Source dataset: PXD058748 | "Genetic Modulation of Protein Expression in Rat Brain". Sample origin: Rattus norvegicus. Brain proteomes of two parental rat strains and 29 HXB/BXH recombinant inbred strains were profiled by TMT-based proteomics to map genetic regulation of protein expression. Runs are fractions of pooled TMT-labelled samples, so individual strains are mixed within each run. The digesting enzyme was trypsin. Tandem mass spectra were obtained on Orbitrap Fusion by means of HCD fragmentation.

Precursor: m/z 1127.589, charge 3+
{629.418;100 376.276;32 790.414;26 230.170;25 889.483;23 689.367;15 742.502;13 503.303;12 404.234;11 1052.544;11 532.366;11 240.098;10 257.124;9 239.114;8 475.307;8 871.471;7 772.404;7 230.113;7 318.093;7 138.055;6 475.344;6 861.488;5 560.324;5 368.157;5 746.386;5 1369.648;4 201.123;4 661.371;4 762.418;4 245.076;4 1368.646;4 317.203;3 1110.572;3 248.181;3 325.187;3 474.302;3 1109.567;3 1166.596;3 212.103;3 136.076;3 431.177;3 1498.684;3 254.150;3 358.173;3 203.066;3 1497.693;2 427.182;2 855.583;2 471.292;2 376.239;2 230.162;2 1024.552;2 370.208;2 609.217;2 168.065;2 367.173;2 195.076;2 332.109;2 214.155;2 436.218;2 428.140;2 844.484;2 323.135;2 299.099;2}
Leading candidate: [TMT6plex]-SSVGETVYGGSDELSDDITQQQLLPGVK[TMT6plex] - 99%
Formula: C140[13C]8H240N34[15N]2O53 | Theoretical neutral mass: 3379.7401 Da | Explained intensity: 85% | Bonds covered: 18 of 27 | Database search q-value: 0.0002 | Species: Rattus norvegicus | Neutral mass: 3379.745 Da | Residues whose order the peaks leave open: S11-D12, L14-Q22
Identified fragments:
{629.418;100[y4] 376.276;32[y1] 790.414;26[b6] 230.170;25[intact tag] 889.483;23[b7] 689.367;15[b5] 742.502;13[y5] 503.303;12[b3] 404.234;11[b2] 1052.544;11[b8] 532.366;11[y3] 240.098;10[none] 257.124;9[internal-QQ] 239.114;8[none] 475.307;8[a3] 871.471;7[b7-H2O] 772.404;7[b6-H2O] 230.113;7[internal-TQ] 318.093;7[internal-SDD] 138.055;6[none] 475.344;6[y2] 861.488;5[a7] 560.324;5[b4] 368.157;5[none] 746.386;5[none] 1369.648;4[b12+i] 201.123;4[internal-TV] 661.371;4[a5] 762.418;4[a6] 245.076;4[internal-DE] 1368.646;4[b12] 317.203;3[b1] 1110.572;3[b9+i] 248.181;3[none] 325.187;3[none] 474.302;3[none] 1109.567;3[b9] 1166.596;3[b10] 212.103;3[internal-TQ-H2O] 136.076;3[Imm-Y] 431.177;3[internal-LSDD] 1498.684;3[b13+i] 254.150;3[internal-PGV] 358.173;3[internal-TQQ] 203.066;3[internal-SD] 1497.693;2[b13] 427.182;2[none] 855.583;2[y6] 471.292;2[none] 376.239;2[a2] 230.162;2[none] 1024.552;2[a8] 370.208;2[internal-QQL] 609.217;2[none] 168.065;2[none] 367.173;2[none] 195.076;2[none] 332.109;2[internal-SDE] 214.155;2[none] 436.218;2[none] 428.140;2[none] 844.484;2[none] 323.135;2[none] 299.099;2[none]}